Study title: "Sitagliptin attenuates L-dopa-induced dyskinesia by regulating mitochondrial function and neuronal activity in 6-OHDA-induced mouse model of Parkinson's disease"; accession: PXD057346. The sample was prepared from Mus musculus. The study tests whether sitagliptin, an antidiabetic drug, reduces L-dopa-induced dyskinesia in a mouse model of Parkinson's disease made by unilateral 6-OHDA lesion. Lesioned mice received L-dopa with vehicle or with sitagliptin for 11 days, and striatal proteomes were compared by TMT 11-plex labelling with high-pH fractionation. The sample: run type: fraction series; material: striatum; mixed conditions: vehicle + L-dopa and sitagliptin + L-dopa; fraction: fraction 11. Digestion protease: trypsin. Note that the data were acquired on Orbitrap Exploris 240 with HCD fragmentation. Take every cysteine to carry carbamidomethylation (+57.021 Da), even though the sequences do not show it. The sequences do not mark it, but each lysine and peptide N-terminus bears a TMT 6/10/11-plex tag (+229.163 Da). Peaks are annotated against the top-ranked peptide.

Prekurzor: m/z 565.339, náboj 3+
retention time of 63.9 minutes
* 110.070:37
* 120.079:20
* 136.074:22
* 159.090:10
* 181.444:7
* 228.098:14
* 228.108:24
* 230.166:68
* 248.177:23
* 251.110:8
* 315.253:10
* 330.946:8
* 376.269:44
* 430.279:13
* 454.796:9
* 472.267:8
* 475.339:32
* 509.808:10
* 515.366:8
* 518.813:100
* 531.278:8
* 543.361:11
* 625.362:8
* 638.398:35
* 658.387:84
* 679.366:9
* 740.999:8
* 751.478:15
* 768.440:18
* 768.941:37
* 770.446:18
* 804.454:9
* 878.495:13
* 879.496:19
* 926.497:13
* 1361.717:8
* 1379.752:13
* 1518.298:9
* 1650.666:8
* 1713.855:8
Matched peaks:
ion	m/z
Imm-Y	136.074
cleaved tag	230.166
a1	315.253
y1	376.269
b2	430.279
b6^2	472.267
y2	475.339
y6-H2O^2	509.808
a3	515.366
y6^2	518.813
b3	543.361
y3	638.398
b4	658.387
y4	751.478
b6-NH3	926.497
Sequence: LSLDERIYVK
Certainty: 99%
Modifications: only the fixed ones | Calculated mass: 1693.0180 Da | Explained intensity: 57% | From protein: U6 snRNA-associated Sm-like protein LSm3 (Lsm3, P62311) | Protein's organism: Mus musculus